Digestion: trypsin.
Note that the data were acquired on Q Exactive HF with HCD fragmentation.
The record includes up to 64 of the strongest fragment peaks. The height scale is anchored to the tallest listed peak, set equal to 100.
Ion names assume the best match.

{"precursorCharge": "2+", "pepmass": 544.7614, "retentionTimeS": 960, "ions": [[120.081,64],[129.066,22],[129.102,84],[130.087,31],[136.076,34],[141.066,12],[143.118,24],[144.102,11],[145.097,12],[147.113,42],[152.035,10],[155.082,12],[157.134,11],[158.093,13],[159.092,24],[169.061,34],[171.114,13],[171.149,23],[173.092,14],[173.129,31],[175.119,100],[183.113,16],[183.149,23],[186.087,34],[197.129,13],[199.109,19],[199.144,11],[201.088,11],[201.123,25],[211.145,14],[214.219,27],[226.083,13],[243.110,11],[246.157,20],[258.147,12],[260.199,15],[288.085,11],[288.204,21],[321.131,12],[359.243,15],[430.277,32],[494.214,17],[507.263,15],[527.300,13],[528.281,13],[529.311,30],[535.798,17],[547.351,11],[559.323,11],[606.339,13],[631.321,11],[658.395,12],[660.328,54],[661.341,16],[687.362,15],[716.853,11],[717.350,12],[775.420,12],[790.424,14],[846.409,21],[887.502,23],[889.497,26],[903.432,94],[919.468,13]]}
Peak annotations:
a2 158.093
imm. W 159.092
b2-17 169.061
y1 175.119
b2 186.087
b3-17 226.083
b3 243.110
y2 246.157
y3 359.243
y4 430.277
y5-18 527.300
y5-17 528.281
y6 660.328
y7 846.409
y8 903.432
Top hit: GQGWDDAIAR 0.99
Calculated monoisotopic mass: 1087.5047 Da | Observed mass: 1087.508 Da